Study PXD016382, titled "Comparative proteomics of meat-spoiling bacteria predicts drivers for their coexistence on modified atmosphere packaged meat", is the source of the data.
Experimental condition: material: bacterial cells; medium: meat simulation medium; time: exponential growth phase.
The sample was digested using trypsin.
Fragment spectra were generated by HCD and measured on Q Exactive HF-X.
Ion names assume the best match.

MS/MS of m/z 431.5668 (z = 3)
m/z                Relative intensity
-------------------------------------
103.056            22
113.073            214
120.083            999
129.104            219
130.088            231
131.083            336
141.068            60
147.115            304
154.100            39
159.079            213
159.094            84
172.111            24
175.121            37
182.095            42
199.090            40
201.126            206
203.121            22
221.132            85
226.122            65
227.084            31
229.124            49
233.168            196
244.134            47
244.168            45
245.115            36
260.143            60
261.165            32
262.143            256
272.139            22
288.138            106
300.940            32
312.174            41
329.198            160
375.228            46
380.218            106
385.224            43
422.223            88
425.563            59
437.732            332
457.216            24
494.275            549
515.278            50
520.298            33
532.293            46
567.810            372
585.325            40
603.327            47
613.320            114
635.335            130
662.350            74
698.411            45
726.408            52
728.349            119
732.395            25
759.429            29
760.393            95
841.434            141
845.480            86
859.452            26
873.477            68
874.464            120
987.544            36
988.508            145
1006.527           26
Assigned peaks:
y1	147.12
y2	262.14
y3	375.23
y5	603.33
y6	759.43
y6 2+	380.22
y7	874.46
y7 2+	437.73
y8	987.54
y8 2+	494.28
y9 2+	567.81
b2	159.08
y1-H2O	129.10
y1-NH3	130.09
y2-H2O	244.13
y2-NH3	245.12
b2-H2O	141.07
b3-H2O	288.14
a2	131.08
precursor-H2O 3+	425.56
internal LD-CO	201.13
internal LD	229.12
internal FL-CO	233.17
internal FL	261.17
internal DR	272.14
internal LDR	385.22
internal PMID	457.22
internal FLDR	532.29
imm. F	120.08
Putative IDs:
* GTFLDRPMIDK (confidence 0.99)
Modifications: none
Molecular formula: C57H93N15O17S
Theoretical neutral mass: 1291.6595 Da
Error: +14.8 ppm
Explained intensity: 68%
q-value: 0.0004
Order not shown by the fragments: G1-T2, P7-M8